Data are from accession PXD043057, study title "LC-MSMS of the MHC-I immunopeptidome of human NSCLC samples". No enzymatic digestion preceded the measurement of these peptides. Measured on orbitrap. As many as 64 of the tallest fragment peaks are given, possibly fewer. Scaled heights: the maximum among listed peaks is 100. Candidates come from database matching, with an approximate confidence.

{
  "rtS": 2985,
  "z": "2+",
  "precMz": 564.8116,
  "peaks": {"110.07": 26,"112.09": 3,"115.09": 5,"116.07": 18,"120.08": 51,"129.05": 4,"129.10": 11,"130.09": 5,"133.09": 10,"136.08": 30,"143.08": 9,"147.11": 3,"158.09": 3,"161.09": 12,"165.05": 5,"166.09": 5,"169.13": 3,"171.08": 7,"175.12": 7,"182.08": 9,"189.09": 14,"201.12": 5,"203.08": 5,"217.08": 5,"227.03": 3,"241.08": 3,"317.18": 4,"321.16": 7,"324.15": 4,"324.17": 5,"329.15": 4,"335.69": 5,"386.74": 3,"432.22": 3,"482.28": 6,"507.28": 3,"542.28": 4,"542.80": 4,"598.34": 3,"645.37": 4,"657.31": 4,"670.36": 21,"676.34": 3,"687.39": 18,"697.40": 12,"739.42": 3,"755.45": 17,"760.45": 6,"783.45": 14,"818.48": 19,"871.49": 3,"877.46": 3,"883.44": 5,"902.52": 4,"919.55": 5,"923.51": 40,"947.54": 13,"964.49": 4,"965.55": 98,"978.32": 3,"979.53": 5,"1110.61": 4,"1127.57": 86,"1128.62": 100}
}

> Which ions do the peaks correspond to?
182.08 y(1), 329.15 y(2), 598.34 y(4), 697.40 y(5), 189.09 b(2), 432.22 b(4), 687.39 b(6), 947.54 b(8), 923.51 y(7)-NH3, 171.08 b(2)-H2O, 670.36 b(6)-NH3, 335.69 b(6)-NH3 2+, 783.45 b(7)-NH3, 161.09 a(2), 919.55 a(8), 1128.62 parent, 112.09 imm R-NH3, 120.08 imm F, 136.08 imm Y

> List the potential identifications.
{"STSRVRLFY": "99%"}

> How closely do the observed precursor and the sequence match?
Theoretical m/z = 564.8116, thus error = -0.1 ppm.

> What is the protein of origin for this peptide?
Retinal rod rhodopsin-sensitive cGMP 3',5'-cyclic phosphodiesterase subunit delta (PDE6D, O43924), residues 141 to 149.